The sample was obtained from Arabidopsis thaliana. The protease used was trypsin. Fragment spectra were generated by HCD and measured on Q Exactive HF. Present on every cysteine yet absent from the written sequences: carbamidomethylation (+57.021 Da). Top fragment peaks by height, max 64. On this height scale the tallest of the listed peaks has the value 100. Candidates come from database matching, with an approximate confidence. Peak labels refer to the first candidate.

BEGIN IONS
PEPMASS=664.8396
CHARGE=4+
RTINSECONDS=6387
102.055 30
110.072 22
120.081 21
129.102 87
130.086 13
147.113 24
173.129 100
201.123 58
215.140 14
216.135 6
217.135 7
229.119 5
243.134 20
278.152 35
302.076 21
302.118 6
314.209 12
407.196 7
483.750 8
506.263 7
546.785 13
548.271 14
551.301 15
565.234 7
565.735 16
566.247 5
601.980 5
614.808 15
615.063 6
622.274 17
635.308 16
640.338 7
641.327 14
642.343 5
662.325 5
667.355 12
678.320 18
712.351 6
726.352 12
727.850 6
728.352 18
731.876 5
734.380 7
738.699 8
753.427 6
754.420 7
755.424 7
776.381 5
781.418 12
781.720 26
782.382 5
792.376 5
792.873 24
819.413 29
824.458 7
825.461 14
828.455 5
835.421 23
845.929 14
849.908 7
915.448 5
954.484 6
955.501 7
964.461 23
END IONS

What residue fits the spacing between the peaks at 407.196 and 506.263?
The observed gap, 99.067, agrees with the residue mass of valine (V), 99.068.

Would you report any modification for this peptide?
Negative.

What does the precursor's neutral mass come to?
Take the m/z, subtract 1.00728, multiply what remains by 4, and you get 2655.329 Da.

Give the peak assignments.
147.113 y1 | 278.152 y2 | 407.196 y3 | 506.263 y4 | 635.308 y5 | 734.380 y6 | 835.421 y7 | 964.461 y8 | 546.785 y9 2+ | 667.355 y12 2+ | 731.876 y13 2+ | 781.418 y14 2+ | 845.929 y15 2+ | 738.699 y19 3+ | 781.720 y20 3+ | 819.413 y21 3+ | 614.808 y21 4+ | 201.123 b2 | 314.209 b3 | 483.750 b8 2+ | 548.271 b9 2+ | 662.325 b11 2+ | 726.352 b13 2+ | 129.102 y1-H2O | 130.086 y1-NH3 | 173.129 a2 | 215.140 internal IE-CO | 229.119 internal EV | 243.134 internal IE | 102.055 E immonium | 110.072 H immonium | 615.063 y21 4+ 13C

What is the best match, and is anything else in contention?
SLIEKEEHEVEGAIKETVEVEMK (0.99)